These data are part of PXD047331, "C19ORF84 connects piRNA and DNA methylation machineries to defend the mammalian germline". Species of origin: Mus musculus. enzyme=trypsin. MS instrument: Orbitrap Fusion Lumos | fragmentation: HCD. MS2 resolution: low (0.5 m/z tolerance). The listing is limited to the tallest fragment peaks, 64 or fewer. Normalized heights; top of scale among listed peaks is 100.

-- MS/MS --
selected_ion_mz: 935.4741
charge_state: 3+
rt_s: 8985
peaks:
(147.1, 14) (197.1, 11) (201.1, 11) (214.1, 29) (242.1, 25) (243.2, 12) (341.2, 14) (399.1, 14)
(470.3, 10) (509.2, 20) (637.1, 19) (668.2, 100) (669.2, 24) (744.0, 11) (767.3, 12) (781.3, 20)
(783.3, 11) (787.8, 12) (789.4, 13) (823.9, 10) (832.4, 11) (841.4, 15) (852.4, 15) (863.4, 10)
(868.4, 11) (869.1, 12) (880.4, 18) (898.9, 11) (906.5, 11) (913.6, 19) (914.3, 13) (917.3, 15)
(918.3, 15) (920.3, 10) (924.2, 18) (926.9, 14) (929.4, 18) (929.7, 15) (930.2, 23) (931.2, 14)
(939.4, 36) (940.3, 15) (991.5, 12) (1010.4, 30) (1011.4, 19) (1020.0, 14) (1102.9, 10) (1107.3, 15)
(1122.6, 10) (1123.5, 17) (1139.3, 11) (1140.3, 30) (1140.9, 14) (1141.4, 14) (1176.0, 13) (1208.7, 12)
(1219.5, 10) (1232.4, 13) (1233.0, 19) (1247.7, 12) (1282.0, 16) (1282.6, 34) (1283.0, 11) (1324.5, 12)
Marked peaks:
m/z 399.1: y3 +SHR
m/z 668.2: y6 +PGD
m/z 781.3: y7 +L
m/z 852.4: y8 +A
m/z 939.4: y9 +S
m/z 470.3: y9++
m/z 1010.4: y10 +A
m/z 1324.5: y13 +NSL
m/z 898.9: y17++
m/z 1020.0: y19++ +LQ
m/z 1140.3: y22++ +GAL
m/z 1176.0: y23++ +A
m/z 1233.0: y24++ +N
m/z 1282.6: y25++ +V
m/z 242.1: b2 +QL
m/z 341.2: b3 +V
m/z 767.3: b8
m/z 880.4: b9 +L
m/z 509.2: b5-NH3
m/z 991.5: b10-NH3
m/z 214.1: a2
m/z 832.4: b16-H2O++ or y16-H2O++
m/z 841.4: y16++ or b16++
m/z 1123.5: y11 or b11
m/z 929.4: precursor-H2O+++
m/z 669.2: y6 iso1
m/z 940.3: y9 iso1
m/z 1011.4: y10 iso1
Best candidate: QLVNAGALLQDLEDNSLASALPGDSHR
Confidence: 0.99
Elemental formula: C118H194N36O43
Calculated mass: 2803.4100 Da
Error: -3.4 ppm
Matched intensity: 56%
Bond coverage: 14 of 26
Protein's organism: Mus musculus
Precursor neutral mass: 2803.400 Da